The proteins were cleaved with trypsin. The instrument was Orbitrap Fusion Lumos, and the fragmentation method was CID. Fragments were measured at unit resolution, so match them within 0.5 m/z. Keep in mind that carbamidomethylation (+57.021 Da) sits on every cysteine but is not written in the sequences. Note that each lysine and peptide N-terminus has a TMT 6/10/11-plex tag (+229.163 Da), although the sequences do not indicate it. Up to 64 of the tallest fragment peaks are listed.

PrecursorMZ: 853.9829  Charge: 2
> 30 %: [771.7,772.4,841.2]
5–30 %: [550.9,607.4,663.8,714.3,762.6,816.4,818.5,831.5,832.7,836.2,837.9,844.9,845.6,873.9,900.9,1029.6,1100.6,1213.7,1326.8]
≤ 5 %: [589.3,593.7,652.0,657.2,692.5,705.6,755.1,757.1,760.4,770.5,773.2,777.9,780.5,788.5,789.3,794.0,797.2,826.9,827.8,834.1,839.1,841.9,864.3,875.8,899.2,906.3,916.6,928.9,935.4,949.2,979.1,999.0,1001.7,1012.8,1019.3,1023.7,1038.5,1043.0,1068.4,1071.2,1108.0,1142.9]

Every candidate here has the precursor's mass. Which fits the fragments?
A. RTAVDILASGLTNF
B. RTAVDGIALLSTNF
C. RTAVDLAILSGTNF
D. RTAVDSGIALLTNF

Result: D, RTAVDSGIALLTNF.

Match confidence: 0.99
Annotation: 607.4 = y(5), 772.4 = b(5), 916.6 = b(7) +SG, 1029.6 = b(8) +I, 1100.6 = b(9) +A, 550.9 = b(9)²⁺, 1213.7 = b(10) +L, 1326.8 = b(11) +L, 663.8 = b(11)²⁺, 714.3 = b(12)²⁺ +T, 771.7 = b(13)²⁺ +N, 589.3 = y(5)-H2O, 831.5 = a(6), 844.9 = parent-H2O²⁺